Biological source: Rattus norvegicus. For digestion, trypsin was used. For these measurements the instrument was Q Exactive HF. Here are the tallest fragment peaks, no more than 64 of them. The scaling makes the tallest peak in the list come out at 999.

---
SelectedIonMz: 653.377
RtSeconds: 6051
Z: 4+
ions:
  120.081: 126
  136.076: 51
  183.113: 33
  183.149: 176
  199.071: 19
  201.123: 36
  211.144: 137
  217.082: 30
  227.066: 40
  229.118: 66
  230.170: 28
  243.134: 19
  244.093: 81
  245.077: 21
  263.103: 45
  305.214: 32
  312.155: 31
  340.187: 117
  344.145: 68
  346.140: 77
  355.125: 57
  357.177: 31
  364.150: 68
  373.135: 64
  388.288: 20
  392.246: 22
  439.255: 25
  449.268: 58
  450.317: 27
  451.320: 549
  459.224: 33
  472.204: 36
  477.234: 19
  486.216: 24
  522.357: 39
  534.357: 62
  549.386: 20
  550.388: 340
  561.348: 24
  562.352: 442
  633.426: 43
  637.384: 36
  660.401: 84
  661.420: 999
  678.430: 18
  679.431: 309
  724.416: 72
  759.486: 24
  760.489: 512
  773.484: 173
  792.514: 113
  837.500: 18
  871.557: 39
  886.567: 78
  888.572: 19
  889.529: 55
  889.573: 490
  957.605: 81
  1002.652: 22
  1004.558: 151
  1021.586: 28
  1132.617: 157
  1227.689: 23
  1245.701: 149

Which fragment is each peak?
661.42 b4, 451.32 y1, 760.49 b5, 889.57 y5, 562.35 b3, 550.39 y2, 679.43 y3, 183.15 int LP-CO, 1132.62 b8, 1004.56 b7, 1245.70 b9, 211.14 int LP, 120.08 imm F, 340.19 int PLE, 792.51 y4, 244.09 int DQ, 346.14 int FDT-H2O, 364.15 int FDT, 344.15 int VED, 229.12 int VE, 373.14 int EDQ, 534.36 a3, 449.27 b2, 355.13 int EDQ-H2O, 889.53 b6, 263.10 int FD, 633.43 a4, 227.07 int ED-H2O, 871.56 y5-H2O, 472.20 int VEDQ, 201.12 int VE-CO, 305.21 tag ion, 357.18 int DQL, 217.08 int DT, 439.26 int PLEV, 486.22 int EDQL, 1227.69 b9-H2O, 392.25 b1, 1002.65 y6, 245.08 int ED, 477.23 int LFDT, 243.13 int LE, 199.07 int DT-H2O

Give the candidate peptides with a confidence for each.
#1 [TMTpro]-SGLVVEDQLFDTLPLEVK[TMTpro], 99%

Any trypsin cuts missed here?
Missed sites: 0.

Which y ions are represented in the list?
y1, y2, y3, y4, y5 and y6.